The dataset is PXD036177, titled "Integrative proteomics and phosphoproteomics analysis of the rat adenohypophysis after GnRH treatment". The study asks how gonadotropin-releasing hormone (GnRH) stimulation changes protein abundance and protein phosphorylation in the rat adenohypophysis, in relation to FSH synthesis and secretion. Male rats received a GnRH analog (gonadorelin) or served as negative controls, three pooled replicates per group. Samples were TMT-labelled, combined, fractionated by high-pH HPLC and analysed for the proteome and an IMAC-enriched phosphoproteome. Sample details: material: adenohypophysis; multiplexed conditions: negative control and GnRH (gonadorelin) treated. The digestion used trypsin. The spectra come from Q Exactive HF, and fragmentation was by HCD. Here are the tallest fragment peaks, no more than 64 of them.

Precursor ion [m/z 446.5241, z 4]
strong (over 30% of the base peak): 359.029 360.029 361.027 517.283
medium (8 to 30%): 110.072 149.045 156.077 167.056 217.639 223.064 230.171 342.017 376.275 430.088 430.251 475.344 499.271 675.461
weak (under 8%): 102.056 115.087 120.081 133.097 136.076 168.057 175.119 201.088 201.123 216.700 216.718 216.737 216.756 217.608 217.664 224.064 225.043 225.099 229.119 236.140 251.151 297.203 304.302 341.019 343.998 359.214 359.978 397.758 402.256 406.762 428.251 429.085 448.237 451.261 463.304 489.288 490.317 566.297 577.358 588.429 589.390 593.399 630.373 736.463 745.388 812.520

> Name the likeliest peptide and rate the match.
(+229.16)-EASIDILHSIVK(+229.16) (0.99)

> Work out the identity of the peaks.
376.275 is y1; 475.344 is y2; 588.429 is y3; 675.461 is y4; 812.520 is y5; 406.762 is y5++; 463.304 is y6++; 577.358 is y8++; 359.214 is b1; 430.251 is b2; 517.283 is b3; 630.373 is b4; 745.388 is b5; 397.758 is y5-H2O++; 499.271 is b3-H2O; 402.256 is a2; 489.288 is a3; 102.056 is immonium E; 110.072 is immonium H; 230.171 is cleaved tag

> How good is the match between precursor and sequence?
The error is +0.9 ppm relative to the theoretical m/z of 446.5237.

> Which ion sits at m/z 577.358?
m/z 577.358 is due to y8++, that is, the last 8 residues (DILHSIVK), charge 2+.